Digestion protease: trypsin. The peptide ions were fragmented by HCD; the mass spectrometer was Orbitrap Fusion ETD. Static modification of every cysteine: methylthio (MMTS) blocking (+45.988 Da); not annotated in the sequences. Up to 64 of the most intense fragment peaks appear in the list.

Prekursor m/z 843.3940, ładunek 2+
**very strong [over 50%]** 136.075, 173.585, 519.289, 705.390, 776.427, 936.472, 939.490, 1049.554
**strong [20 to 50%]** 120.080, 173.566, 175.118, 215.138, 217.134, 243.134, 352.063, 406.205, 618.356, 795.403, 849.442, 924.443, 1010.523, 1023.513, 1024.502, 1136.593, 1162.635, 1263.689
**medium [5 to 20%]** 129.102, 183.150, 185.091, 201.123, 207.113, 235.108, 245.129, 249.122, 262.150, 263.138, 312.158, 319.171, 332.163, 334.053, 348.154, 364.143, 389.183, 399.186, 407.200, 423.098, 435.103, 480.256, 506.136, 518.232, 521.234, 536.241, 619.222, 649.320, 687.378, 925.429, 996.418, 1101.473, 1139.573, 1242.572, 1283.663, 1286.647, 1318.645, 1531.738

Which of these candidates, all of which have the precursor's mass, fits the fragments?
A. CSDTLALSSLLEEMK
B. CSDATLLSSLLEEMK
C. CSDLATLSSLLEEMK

(B)
Matches (b and y ions) = 7 for A, 10 for B and 7 for C.

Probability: 0.99
Peak identities: {"y8+": 936.472, "y9+": 1049.554, "y10+": 1162.635, "b3+": 352.063, "y7+": 849.442, "y11+": 1263.689, "y3+": 407.200, "b6-H2O+": 619.222, "y4+": 536.241, "b3-H2O+": 334.053, "b5-H2O+": 506.136, "y3-H2O+": 389.183, "y5+": 649.320, "y1-H2O+": 129.102, "y4-H2O+": 518.232, "b4+": 423.098}